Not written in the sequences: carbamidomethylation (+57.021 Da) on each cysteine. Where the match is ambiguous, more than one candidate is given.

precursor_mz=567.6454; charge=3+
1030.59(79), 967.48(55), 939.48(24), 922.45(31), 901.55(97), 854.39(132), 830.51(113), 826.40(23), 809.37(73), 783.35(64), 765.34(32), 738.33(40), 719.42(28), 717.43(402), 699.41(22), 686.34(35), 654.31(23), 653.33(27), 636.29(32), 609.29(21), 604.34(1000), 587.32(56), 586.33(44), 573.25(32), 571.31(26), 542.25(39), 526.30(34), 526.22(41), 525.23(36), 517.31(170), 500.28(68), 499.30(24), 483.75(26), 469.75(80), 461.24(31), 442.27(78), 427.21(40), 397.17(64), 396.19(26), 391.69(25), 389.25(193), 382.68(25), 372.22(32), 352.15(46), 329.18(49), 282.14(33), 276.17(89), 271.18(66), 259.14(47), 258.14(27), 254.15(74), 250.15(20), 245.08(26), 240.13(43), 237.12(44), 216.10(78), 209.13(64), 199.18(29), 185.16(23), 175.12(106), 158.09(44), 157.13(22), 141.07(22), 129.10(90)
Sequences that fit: no reliable match
Neutral mass: 1699.914 Da

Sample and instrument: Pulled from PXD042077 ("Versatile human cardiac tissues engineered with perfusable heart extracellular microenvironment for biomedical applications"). In terms of species, the sample is from Sus scrofa domesticus. Recorded for this sample: material: decellularized heart extracellular matrix hydrogel. The protein sample was treated with trypsin for digestion. Precursors were fragmented using HCD; instrument: Q Exactive HF.